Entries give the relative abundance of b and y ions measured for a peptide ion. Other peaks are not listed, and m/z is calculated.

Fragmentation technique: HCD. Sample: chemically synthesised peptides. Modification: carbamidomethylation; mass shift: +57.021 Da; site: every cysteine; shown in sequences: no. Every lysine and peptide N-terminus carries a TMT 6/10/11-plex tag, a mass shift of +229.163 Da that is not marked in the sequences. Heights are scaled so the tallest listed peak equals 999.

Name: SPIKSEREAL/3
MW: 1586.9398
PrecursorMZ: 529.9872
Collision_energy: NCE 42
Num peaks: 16
132.1019 341 y1
203.1390 171 y2
317.2022 999 b1
414.2550 49 b2
442.8021 828 b4++
486.3181 317 b5++
488.2827 268 y4
527.3391 122 b3
531.3113 97 y7++
550.8394 439 b6++
587.8533 49 y8++
617.3253 24 y5
636.3797 634 y9++
693.4113 24 b8++
704.3574 97 y6
1271.7521 24 y9

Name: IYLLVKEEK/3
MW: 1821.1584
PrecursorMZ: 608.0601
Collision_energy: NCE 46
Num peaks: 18
343.2543 849 b1
376.2757 390 y1
496.3130 70 y4++
505.3183 370 y2
506.3176 999 b2
545.8472 60 y5++
594.9097 40 b6++
619.4017 779 b3
634.3609 400 y3
658.9313 90 y7++
659.4310 50 b7++
732.4857 599 b4
740.4630 80 y8++
831.5541 230 b5
991.6188 120 y4
1090.6873 80 y5
1203.7712 50 y6
1316.8553 40 y7

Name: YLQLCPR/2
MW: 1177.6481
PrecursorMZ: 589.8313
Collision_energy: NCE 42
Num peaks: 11
175.1190 278 y1
272.1717 533 y2
393.2336 733 b1
432.2024 133 y3
506.3176 644 b2
545.2864 122 y4
634.3762 999 b3
673.3450 111 y5
747.4603 255 b4
786.4291 189 y6
907.4909 67 b5

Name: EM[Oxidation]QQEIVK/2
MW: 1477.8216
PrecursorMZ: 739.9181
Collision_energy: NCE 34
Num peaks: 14
359.2128 559 b1
376.2757 999 y1
475.3441 490 y2
506.2482 100 b2
588.4282 380 y3
634.3068 100 b3
717.4708 250 y4
762.3654 110 b4
845.5294 170 y5
891.4080 150 b5
973.5880 110 y6
1004.4920 110 b6
1103.5604 150 b7
1120.6234 50 y7

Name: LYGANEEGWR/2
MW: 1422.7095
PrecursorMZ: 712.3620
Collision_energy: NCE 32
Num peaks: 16
175.1190 799 y1
343.2543 949 b1
418.2197 779 y3
506.3176 370 b2
547.2623 579 y4
563.3391 210 b3
634.3762 340 b4
676.3049 90 y5
748.4191 330 b5
790.3478 100 y6
877.4617 509 b6
918.4064 529 y8
1006.5043 649 b7
1063.5258 629 b8
1081.4697 999 y9
1249.6051 360 b9

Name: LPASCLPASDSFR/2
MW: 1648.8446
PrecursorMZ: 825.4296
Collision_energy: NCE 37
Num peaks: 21
175.1190 390 y1
322.1874 60 y2
343.2543 979 b1
409.2194 999 y3
440.3070 40 b2
511.3441 90 b3
524.2463 30 y4
598.3762 80 b4
611.2784 60 y5
682.3155 30 y6
758.4068 210 b5
779.3682 460 y7
871.4909 190 b6
892.4523 80 y8
1039.5808 30 b8
1052.4829 50 y9
1139.5150 120 y10
1210.5521 80 y11
1241.6398 40 b10
1307.6049 939 y12
1475.7402 50 b12

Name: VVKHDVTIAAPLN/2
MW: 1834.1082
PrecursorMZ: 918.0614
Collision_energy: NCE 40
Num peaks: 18
133.0608 70 y1
246.1448 175 y2
329.2386 193 b1
343.1976 298 y3
414.2347 53 y4
428.3070 123 b2
568.8632 526 b6++
619.3871 999 b7++
675.9291 421 b8++
711.4477 438 b9++
746.9662 70 b10++
785.5649 175 b3
922.6238 53 b4
1037.6508 263 b5
1136.7192 70 b6
1237.7668 53 b7
1350.8510 35 b8
1421.8881 35 b9

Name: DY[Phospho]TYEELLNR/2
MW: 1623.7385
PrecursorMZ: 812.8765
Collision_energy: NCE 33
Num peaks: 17
175.1190 989 y1
289.1619 410 y2
345.1971 649 b1
402.2459 360 y3
515.3300 929 y4
588.2268 180 b2
644.3726 649 y5
689.2745 250 b3
852.3378 410 b4
936.4785 170 y7
981.3804 659 b5
1037.5262 130 y8
1110.4230 999 b6
1223.5071 490 b7
1280.5559 230 y9
1336.5912 220 b8
1450.6340 330 b9

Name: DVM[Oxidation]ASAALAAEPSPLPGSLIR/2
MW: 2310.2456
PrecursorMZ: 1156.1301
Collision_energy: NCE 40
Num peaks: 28
175.1190 270 y1
288.2030 40 y2
345.1971 789 b1
401.2871 30 y3
444.2656 360 b2
488.3191 30 y4
545.3406 30 y5
591.3010 110 b3
642.3933 260 y6
662.3381 40 b4
749.3701 70 b5
820.4072 80 b6
852.5302 160 y8
891.4443 120 b7
939.5622 50 y9
1004.5284 60 b8
1036.6150 999 y10
1075.5656 60 b9
1146.6027 30 b10
1165.6576 110 y11
1236.6947 180 y12
1275.6453 40 b11
1307.7318 240 y13
1420.8158 160 y14
1491.8529 180 y15
1562.8900 160 y16
1649.9221 150 y17
1720.9592 130 y18

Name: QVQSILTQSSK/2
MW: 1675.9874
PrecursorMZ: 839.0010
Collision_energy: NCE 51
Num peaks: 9
358.2288 999 b1
376.2757 130 y1
457.2972 360 b2
463.3078 60 y2
550.3398 50 y3
585.3558 350 b3
672.3878 170 b4
779.4460 10 y5
785.4719 20 b5

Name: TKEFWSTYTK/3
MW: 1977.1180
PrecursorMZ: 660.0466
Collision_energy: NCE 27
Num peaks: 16
376.2757 366 y1
409.2628 533 b3++
477.3234 400 y2
482.7970 500 b4++
575.8367 999 b5++
619.3527 833 b6++
640.3867 433 y3
645.8320 100 y8++
669.8765 699 b7++
741.4344 366 y4
751.4082 466 b8++
801.9321 233 b9++
828.4664 433 y5
964.5868 100 b4
1014.5458 200 y6
1161.6141 133 y7

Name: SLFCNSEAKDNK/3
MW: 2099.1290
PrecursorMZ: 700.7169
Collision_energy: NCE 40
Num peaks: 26
303.1765 90 y3++
317.2022 949 b1
376.2757 899 y1
430.2863 759 b2
481.8054 100 y4++
490.3187 999 y2
517.3240 300 y5++
577.3547 500 b3
581.8452 80 y6++
605.3456 420 y3
625.3613 160 y7++
682.3827 90 y8++
737.3854 230 b4
748.4026 80 b9++
762.3981 180 y9++
805.9161 210 b10++
835.9323 140 y10++
851.4283 240 b5
862.9376 120 b11++
892.4743 140 y11++
938.4603 140 b6
962.6035 70 y4
1033.6406 90 y5
1067.5029 330 b7
1138.5400 190 b8
1249.7152 110 y7